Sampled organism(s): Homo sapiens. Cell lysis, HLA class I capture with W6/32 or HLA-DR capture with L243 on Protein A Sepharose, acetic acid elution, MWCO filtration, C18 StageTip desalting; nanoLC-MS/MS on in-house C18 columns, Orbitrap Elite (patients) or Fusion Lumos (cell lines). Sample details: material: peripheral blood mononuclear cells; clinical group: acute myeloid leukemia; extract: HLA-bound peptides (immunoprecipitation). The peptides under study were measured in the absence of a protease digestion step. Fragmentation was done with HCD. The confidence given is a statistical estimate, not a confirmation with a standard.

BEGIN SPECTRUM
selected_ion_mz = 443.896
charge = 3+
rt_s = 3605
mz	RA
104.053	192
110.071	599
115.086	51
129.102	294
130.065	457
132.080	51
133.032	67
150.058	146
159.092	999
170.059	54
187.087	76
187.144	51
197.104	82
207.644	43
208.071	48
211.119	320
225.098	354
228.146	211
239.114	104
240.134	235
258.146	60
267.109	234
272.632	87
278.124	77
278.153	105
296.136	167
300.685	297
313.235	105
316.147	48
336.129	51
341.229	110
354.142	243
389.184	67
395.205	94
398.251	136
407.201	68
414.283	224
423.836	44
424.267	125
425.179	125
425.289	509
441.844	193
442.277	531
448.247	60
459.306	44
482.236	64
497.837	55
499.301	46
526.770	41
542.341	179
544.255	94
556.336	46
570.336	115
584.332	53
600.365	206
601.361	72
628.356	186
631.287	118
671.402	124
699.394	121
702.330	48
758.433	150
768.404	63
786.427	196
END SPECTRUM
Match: ARLTWASHEKM
Certainty: 99%
Modifications: none
Chemical formula: C58H92N18O16S
Bonds covered: 8 of 10
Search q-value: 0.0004
Protein's organism: Homo sapiens
Measured neutral mass: 1328.666 Da
Order taken from the database: A1-R2, H8-E9
Fragment assignments:
104.053  M immonium
110.071  H immonium
150.058  y1
159.092  W immonium
197.104  int SH-CO
211.119  b2-NH3
225.098  int SH
228.146  b2
239.114  int HE-CO
240.134  int EK-H2O
258.146  int EK
267.109  int HE
272.632  y4^2+
278.124  int ASH-H2O
278.153  y2
296.136  int ASH
313.235  a3
316.147  y5^2+
336.129  int SHE-H2O
341.229  b3
354.142  int SHE
389.184  y3-H2O
395.205  int HEK
414.283  a4
424.267  b4-H2O
425.179  int ASHE
442.277  b4
482.236  int SHEK
526.770  b9^2+
544.255  y4
600.365  a5
628.356  b5
631.287  y5
671.402  a6
699.394  b6
702.330  y6
758.433  a7
786.427  b7